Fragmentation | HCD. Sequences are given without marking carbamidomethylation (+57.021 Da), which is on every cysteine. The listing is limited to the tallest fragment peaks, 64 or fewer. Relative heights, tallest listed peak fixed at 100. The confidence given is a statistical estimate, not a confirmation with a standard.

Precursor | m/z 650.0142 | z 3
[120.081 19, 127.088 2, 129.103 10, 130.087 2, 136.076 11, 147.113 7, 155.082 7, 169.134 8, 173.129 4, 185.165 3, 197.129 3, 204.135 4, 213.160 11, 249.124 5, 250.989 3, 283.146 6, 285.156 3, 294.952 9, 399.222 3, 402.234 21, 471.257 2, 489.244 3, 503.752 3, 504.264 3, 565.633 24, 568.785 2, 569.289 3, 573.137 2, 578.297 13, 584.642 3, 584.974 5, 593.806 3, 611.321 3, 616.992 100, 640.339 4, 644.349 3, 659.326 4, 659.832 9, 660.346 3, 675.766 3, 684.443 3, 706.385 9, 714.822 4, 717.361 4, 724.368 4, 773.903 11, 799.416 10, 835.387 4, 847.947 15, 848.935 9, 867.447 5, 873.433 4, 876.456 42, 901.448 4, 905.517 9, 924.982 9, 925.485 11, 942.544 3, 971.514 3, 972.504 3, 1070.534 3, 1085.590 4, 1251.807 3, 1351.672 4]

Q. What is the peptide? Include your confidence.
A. VPGPGEGQQRPSSVGLPTGK
Estimated confidence: confident, 99%

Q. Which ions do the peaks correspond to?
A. 616.992 = y19^3+; 876.456 = y18^2+; 565.633 = y17^3+; 402.234 = y4; 847.947 = y17^2+; 925.485 = y19^2+ isotope; 773.903 = b16^2+; 799.416 = y16^2+; 129.103 = y1-H2O; 706.385 = y14^2+; 924.982 = y19^2+; 169.134 = a2; 147.113 = y1; 867.447 = y18-H2O^2+; 584.974 = y18^3+ isotope; 717.361 = b15^2+; 204.135 = y2; 584.642 = y18^3+; 197.129 = b2; 503.752 = b10^2+; 130.087 = y1-NH3